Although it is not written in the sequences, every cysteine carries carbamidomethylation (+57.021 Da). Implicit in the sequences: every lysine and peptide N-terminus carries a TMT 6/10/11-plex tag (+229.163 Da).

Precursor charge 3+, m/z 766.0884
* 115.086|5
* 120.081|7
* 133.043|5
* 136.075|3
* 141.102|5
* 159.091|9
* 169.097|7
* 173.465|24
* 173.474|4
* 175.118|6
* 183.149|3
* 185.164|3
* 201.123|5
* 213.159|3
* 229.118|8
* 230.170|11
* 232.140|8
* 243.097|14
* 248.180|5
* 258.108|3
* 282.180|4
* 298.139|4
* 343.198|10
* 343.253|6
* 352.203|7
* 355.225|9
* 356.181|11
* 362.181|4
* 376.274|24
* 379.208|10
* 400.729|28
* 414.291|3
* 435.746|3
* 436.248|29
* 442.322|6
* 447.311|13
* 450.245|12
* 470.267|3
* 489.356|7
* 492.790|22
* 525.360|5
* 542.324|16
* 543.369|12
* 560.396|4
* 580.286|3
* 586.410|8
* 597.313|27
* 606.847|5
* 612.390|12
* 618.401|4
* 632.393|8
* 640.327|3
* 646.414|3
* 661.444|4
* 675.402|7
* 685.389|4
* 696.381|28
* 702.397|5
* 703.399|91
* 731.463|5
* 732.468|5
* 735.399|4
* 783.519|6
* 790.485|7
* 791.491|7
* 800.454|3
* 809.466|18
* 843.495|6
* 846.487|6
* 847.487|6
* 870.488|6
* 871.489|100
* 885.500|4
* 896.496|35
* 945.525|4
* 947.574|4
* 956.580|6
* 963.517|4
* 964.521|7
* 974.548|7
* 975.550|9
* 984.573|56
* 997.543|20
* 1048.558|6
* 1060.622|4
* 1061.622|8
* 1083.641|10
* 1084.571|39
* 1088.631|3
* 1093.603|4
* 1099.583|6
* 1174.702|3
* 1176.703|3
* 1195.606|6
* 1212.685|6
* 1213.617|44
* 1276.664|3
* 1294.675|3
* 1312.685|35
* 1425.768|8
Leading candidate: IVTCPAIVESTSLVFAFGR
Confidence: firm
Runners-up: none in contention
PTMs: only the fixed ones; Formula: C102[13C]4H171N24[15N]O29S; Theoretical neutral mass: 2295.2500 Da; Error: -2.9 ppm; Backbone bonds with an ion: 18 of 18; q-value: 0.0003; Taxon: Chaetomium thermophilum; Observed mass: 2295.243 Da; Residues whose order the peaks leave open: none
Matched peaks:
  120.081 imm. F
  133.043 imm. C(cam)
  141.102 int PA-CO
  169.097 int PA
  175.118 y1
  185.164 int IV-CO
  201.123 int VT
  213.159 int IV
  229.118 int VE
  230.170 intact tag
  232.140 y2
  282.180 int PAI
  343.253 b1
  362.181 y3-NH3
  379.208 y3
  442.322 b2
  450.245 y4
  525.360 b3-H2O
  543.369 b3
  580.286 y5-NH3
  597.313 y5
  675.402 a4
  685.389 b4-H2O
  696.381 y6
  703.399 b4
  800.454 b5
  809.466 y7
  843.495 a6
  871.489 b6
  896.496 y8
  956.580 a7
  984.573 b7
  997.543 y9
  1083.641 b8
  1084.571 y10
  1195.606 y11-H2O
  1212.685 b9
  1213.617 y11
  1294.675 y12-H2O
  1312.685 y12
  1425.768 y13

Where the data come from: In terms of species, the sample is from Thermochaetoides thermophila. Recorded for this sample: strain: CGMCC 3.17990; material: mycelium; medium: CCM medium; time: 3 days growth; temperature: 30, 50 and 55 °C mixed in one TMT set; fraction: 13. For digestion, trypsin was used. Note that the data were acquired on Q Exactive Plus with HCD fragmentation.